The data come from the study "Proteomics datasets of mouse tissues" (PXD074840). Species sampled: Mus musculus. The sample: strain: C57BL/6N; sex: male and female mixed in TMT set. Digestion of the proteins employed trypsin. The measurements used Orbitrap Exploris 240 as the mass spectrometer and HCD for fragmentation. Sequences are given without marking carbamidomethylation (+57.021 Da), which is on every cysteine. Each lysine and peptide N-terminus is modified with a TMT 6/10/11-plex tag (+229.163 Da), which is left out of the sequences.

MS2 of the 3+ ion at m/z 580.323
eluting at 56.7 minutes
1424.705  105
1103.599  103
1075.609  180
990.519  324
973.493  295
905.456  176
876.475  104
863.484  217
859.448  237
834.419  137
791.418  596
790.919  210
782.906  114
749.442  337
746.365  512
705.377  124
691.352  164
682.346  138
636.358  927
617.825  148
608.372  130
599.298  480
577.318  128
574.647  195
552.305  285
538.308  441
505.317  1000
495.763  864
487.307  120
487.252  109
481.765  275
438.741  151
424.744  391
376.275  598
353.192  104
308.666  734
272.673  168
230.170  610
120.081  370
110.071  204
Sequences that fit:
* DRDFLNLMEK | 99%
Mods: only the fixed ones
Share of listed intensity explained: 72%
Backbone bonds with an ion: 6 of 9
Order not shown by the fragments: D1-D3, F4-L5
Peak identities:
376.275 → y1
505.317 → y2
636.358 → y3
749.442 → y4
863.484 → y5
308.666 → b3^2+
876.475 → b5
438.741 → b5^2+
990.519 → b6
495.763 → b6^2+
1103.599 → b7
552.305 → b7^2+
617.825 → b8^2+
682.346 → b9^2+
487.307 → y2-H2O
599.298 → b3-NH3
746.365 → b4-NH3
859.448 → b5-NH3
973.493 → b6-NH3
487.252 → b6-NH3^2+
1075.609 → a7
574.647 → p-NH3^3+
120.081 → Imm-F
230.170 → whole tag